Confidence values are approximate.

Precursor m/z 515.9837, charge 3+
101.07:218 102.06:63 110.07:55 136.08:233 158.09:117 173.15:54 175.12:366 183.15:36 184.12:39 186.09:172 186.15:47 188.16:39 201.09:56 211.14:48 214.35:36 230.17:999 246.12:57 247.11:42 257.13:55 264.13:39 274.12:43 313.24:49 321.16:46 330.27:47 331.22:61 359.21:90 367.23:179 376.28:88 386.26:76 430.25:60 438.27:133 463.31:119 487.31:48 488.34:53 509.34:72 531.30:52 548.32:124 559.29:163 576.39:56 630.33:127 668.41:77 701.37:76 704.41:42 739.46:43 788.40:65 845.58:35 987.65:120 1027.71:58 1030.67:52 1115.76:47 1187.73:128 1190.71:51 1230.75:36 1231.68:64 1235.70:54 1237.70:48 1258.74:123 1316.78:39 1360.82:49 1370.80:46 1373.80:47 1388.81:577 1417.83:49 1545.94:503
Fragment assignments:
mz,ion
230.17,cleaved tag
1545.94,precursor
175.12,y_1
559.29,b_3
1187.73,y_9
630.33,b_4
1258.74,b_8
987.65,y_7
158.09,y_1-17
359.21,b_1
701.37,b_5
788.40,b_6
102.06,immonium E
331.22,a_1
430.25,b_2
531.30,a_3
1230.75,a_8
845.58,y_5
Call: [+229.1629]-EAEAASIK[+229.1629]IR
Assignment confidence: very strong
Modified residues: a TMT 6/10/11-plex tag on the N-terminus and a TMT 6/10/11-plex tag on K8
Share of listed intensity explained: 46%
Bond coverage: 8 of 9
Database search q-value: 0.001
Taxon: Homo sapiens
Observed mass: 1544.929 Da

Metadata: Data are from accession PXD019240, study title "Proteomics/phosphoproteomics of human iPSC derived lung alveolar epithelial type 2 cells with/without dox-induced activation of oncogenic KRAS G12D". This one is from Homo sapiens. Conditions of this sample: strain: iPSC line with NKX2-1 GFP and SFTPC tdTomato reporters; material: iPSC-derived alveolar epithelial type 2 cells; genotype: doxycycline-inducible KRAS G12D in AAVS1; extract: whole proteome; tmt mix: doxycycline vs vehicle. The proteins were cleaved with trypsin. Which instrument? Q Exactive HF-X. Charge deconvolution was applied to those fragments whose charge was readable.